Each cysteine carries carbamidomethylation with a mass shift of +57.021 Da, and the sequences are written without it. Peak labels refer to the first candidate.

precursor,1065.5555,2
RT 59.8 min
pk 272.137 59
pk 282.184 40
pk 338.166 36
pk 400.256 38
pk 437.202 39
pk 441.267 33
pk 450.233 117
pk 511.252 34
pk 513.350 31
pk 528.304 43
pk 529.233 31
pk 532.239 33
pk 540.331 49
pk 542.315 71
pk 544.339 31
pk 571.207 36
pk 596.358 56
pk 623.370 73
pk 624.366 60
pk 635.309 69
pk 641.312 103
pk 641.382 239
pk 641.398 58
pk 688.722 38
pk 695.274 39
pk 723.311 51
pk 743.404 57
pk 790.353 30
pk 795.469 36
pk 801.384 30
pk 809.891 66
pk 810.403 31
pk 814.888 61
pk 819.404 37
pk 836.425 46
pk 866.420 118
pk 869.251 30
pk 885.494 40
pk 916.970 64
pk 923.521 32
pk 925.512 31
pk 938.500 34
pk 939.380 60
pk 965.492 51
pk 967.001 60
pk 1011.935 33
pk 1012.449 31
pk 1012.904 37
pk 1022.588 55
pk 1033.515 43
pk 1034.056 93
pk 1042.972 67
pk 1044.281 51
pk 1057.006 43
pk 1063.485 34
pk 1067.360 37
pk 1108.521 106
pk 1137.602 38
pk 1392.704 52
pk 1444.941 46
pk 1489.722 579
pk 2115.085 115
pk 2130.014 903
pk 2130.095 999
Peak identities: b3-H2O+ 282.184, internal VVIE 441.267, y4+ 450.233, b6-H2O+ 623.370, y6+ 635.309, b6+ 641.382, b8+ 795.469, y16-NH3++ 801.384, y16++ 809.891, y17++ 866.420, b9+ 923.521, y19++ 965.492, b10+ 1022.588, y11+ 1108.521, b11+ 1137.602, y14+ 1392.704, y15+ 1489.722, prec+ 2130.095
Peptide: VTVVIEPGQVDGTTVANGM[Oxidation]VK 99%
Chemical formula: C91H156N24O32S | Bond coverage: 11 of 20 | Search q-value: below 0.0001

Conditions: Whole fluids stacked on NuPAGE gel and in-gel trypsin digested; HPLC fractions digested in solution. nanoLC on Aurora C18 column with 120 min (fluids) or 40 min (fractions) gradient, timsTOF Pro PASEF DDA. Enzymatic digestion was performed using trypsin. Source instrument: timsTOF Pro.